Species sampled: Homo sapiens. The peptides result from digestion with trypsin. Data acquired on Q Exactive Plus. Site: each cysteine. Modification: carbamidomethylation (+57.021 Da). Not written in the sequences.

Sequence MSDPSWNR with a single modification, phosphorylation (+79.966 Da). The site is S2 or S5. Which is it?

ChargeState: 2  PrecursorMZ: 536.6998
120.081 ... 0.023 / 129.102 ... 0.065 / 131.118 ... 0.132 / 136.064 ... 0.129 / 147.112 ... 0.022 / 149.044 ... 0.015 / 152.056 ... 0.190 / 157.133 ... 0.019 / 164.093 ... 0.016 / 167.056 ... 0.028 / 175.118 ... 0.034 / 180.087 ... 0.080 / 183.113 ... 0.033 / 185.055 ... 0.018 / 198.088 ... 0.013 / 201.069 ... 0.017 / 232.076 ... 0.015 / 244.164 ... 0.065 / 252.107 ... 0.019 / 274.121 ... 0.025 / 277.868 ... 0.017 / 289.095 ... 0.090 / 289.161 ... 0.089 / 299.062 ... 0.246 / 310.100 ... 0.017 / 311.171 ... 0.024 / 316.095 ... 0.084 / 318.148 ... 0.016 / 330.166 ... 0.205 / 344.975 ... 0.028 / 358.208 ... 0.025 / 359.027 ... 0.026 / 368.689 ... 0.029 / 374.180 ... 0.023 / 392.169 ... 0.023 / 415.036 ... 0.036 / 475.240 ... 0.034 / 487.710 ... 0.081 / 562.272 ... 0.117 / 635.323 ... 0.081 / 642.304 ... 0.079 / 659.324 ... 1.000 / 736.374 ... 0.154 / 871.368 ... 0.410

ion(s): y5(2+) at 330.166, y4 at 562.272 and y5 at 659.324 | fits: S2 | does not fit: S5. The site turns out to be S2: MS(ph)DPSWNR.

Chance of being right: 0.99
Ion assignments: {"659.324": "y5", "330.166": "y5(2+)", "562.272": "y4", "289.161": "y2", "316.095": "b3-H3PO4", "487.710": "precursor-H3PO4(2+)", "642.304": "y5-NH3", "175.118": "y1", "475.240": "y3", "201.069": "b2-H3PO4"}